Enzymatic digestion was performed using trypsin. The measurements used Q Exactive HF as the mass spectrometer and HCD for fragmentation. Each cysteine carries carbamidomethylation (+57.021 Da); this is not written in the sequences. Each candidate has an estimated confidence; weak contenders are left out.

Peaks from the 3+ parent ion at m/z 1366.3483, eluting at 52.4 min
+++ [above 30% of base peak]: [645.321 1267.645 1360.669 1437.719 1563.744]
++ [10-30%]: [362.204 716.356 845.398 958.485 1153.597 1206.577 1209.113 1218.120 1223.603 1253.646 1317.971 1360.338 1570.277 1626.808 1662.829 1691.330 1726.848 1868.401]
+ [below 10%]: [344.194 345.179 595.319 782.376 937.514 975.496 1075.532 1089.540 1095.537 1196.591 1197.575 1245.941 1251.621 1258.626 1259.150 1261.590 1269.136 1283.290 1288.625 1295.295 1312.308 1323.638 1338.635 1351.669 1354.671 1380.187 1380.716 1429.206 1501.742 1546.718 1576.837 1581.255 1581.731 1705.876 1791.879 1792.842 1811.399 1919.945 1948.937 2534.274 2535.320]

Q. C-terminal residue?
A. Lysine (K)

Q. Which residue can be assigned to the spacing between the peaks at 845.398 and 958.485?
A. The interval measures 113.087 and matches leucine or isoleucine (L/I), residue mass 113.084.

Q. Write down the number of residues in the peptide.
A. The peptide is 36 residues long.

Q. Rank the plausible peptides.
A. KSEHLSVRPQTALEENETQKEVPQDQHLEAPADQSK (secure)

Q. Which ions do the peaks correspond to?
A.
344.194	y3-18
345.179	b3
362.204	y3
595.319	b5
645.321	y6
716.356	y7
782.376	y14^2
845.398	y8
937.514	b8
958.485	y9
1089.540	b19^2
1095.537	y10
1153.597	b20^2
1196.591	y21^2
1206.577	y11-17
1209.113	b21-18^2
1218.120	b21^2
1223.603	y11
1251.621	y33^3
1258.626	b22-18^2
1259.150	b22-17^2
1267.645	b22^2
1323.638	y35^3
1338.635	y12
1360.338	parent-18^3
1360.669	parent-17^3
1380.187	b24^2
1429.206	b25-17^2
1437.719	b25^2
1501.742	b26^2
1546.718	y14-17
1563.744	y14
1570.277	b27^2
1576.837	b14
1626.808	b28^2
1662.829	y15
1691.330	b29^2
1705.876	b15
1726.848	b30^2
1791.879	y16
1868.401	b33^2
1919.945	y17
1948.937	b17
2534.274	b22